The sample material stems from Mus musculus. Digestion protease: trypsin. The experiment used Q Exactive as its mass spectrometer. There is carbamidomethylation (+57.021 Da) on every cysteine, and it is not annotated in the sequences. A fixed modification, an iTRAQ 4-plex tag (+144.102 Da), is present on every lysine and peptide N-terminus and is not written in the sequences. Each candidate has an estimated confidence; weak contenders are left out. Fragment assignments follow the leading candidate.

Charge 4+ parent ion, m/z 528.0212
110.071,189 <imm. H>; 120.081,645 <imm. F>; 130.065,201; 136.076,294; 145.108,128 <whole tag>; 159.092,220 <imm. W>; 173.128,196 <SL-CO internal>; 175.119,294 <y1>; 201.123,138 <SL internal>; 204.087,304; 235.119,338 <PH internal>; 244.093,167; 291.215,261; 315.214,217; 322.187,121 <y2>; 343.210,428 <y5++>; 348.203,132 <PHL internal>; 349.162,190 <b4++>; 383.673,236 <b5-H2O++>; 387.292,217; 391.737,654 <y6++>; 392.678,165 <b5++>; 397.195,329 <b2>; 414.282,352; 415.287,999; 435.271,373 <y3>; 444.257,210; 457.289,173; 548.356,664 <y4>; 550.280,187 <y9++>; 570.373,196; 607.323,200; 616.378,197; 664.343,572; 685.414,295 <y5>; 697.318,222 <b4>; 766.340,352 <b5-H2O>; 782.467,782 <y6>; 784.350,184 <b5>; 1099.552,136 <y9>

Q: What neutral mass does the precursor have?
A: 2108.056 Da. Working: subtract the proton mass 1.00728 from the m/z, then multiply by 4.

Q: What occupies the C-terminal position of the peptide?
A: Arginine (R).

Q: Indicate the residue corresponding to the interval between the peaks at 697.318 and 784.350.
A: Measured gap 87.032 versus residue mass 87.032: a match to serine (S).

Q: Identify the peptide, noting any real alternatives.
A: HDWNSLLSDDPHLLFR
Certainty: 99%

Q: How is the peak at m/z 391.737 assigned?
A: At m/z 391.737 the ion is y6++, which denotes the last 6 residues (PHLLFR), charge 2+.

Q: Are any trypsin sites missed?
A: No, none.

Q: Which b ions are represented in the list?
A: b2, b4 and b5.

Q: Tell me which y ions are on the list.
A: y1, y2, y3, y4, y5, y6 and y9.